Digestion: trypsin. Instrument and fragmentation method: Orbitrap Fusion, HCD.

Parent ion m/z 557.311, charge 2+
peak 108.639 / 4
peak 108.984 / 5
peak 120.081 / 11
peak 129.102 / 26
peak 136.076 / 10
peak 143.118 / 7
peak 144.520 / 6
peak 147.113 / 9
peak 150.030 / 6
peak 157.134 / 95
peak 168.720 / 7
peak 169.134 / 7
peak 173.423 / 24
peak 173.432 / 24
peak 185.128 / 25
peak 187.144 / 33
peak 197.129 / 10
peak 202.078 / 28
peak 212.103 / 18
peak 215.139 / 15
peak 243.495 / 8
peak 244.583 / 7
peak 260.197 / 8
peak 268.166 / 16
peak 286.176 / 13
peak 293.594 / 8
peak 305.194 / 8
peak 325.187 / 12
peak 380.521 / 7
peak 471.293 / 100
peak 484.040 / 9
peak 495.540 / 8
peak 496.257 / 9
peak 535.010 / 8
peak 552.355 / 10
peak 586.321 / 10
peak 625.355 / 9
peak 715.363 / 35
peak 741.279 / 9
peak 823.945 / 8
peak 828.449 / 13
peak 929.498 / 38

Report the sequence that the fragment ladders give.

Precursor m/z 557.311 at 2+ works out to 1112.607 Da neutral mass.

The y series goes from the C-terminus, and its starting value is water plus a proton (19.018):
y1 147.113: +128.095 = K
y2 260.197: +113.084 = L/I
y4 471.293: +211.096 = a gap, perhaps N + P
y5 586.321: +115.028 = D
y6 715.363: +129.042 = E
y7 828.449: +113.086 = L/I
y8 929.498: +101.049 = T
Taking the last y ion from MH+ leaves 184.12 = a gap, perhaps A + L/I

b series | from N-terminus | start H+ (1.007):
b2 185.128: +184.121 = a gap, perhaps A + L/I
b3 286.176: +101.048 = T

Sequence with mass gaps: {184.121}TLED{211.096}LK. Leu and Ile weigh the same, so both are written L.

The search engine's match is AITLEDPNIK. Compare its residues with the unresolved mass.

- AI: calculated 184.121, observed 184.121
- PN: calculated 211.096, observed 211.096
Peptide mass: 1112.608 Da (calculated).

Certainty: high
Assignments:
ion	m/z
y1-H2O	129.10
y1	147.11
a2	157.13
b2	185.13
int IT-CO	187.14
int IT-H2O	197.13
int PN	212.10
int IT	215.14
y2	260.20
b3-H2O	268.17
b3	286.18
int PNI	325.19
y4	471.29
y5	586.32
y6	715.36
y7	828.45
y8	929.50